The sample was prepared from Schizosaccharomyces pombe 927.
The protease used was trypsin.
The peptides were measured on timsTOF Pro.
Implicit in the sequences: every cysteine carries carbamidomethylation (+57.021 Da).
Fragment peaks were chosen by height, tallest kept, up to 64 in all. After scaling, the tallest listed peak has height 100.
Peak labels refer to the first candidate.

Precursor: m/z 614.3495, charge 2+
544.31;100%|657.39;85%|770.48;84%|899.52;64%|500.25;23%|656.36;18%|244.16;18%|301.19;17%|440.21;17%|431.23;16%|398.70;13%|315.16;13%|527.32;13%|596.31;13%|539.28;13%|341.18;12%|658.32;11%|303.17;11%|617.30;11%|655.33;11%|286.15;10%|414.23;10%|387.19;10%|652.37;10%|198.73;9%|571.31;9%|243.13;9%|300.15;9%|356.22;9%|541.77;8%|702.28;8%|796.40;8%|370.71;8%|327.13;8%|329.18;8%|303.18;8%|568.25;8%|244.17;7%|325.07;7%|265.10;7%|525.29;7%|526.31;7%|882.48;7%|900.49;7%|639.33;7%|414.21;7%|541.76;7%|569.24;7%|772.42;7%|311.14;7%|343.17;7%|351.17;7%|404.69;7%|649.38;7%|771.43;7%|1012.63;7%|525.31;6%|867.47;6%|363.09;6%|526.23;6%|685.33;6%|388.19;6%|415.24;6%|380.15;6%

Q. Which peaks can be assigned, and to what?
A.
mz,ion
244.16,y2 +PK
544.31,y5 +SNV
657.39,y6 +L
770.48,y7 +I
899.52,y8 +E
329.18,b4
571.31,b6 +EI
771.43,b8 +LS
882.48,y8-NH3
526.31,y10-H2O++
440.21,b5-H2O
867.47,b9-H2O
301.19,a4
315.16,int(LSN)
356.22,int(LEI)

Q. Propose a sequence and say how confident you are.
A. ASGLEILSNVPK
How sure: 0.99

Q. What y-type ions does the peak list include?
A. y2, y5, y6, y7 and y8.

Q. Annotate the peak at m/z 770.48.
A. The peak at m/z 770.48 is y7: the last 7 residues (ILSNVPK), charge 1+.